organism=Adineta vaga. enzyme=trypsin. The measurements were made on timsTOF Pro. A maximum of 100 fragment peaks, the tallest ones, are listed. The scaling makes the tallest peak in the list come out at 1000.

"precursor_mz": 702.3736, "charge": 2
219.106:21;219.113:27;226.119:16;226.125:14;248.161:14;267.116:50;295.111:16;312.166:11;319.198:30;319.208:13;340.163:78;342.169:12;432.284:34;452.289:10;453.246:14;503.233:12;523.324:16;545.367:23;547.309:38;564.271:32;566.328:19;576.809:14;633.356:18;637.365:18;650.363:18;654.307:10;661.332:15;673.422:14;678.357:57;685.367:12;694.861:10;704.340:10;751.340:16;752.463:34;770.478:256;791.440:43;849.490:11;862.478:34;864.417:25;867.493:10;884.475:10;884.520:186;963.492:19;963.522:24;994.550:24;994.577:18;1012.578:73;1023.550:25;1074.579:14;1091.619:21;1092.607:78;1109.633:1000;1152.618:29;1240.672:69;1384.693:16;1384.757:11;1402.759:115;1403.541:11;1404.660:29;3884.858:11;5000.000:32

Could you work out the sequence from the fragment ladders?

Precursor m/z 702.3736, charge 2+, neutral mass 1402.733 Da.

y ladder (C-terminus first), start = water + proton (19.018):
y2 248.161: +229.143 = a gap that fits K + T (order open)
y3 319.198: +71.037 = A
y4 432.284: +113.086 = L/I
y5 545.367: +113.083 = L/I
y6 673.422: +128.055 = Q
y7 770.478: +97.056 = P
y8 884.520: +114.042 = N
y9 1012.578: +128.058 = Q
y10 1109.633: +97.055 = P
y11 1240.672: +131.039 = M
The gap from the last y ion to the whole peptide (MH+) is 163.07, which corresponds to Y

These steps get as far as YMPQNPQLLA[gap 229.143], leaving the gaps open. L stands for leucine or isoleucine, which have the same mass.

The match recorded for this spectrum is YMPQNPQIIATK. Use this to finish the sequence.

229.143 = TK (calculated 229.143)
Peptide mass: 1402.728 Da (calculated).

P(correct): 99%
Annotated peaks:
1109.633  y10+
770.478  y7+
884.520  y8+
340.163  PQN internal
1092.607  y10-NH3+
1012.578  y9+
1240.672  y11+
678.357  PQNPQI internal
267.116  a2+
752.463  y7-H2O+
432.284  y4+
319.198  y3+
545.367  y5+
1091.619  y10-H2O+
994.577  y9-H2O+
226.119  PQ internal
523.324  PQIIA internal
295.111  b2+
453.246  NPQI internal
248.161  y2+
673.422  y6+
867.493  y8-NH3+
452.289  PQII internal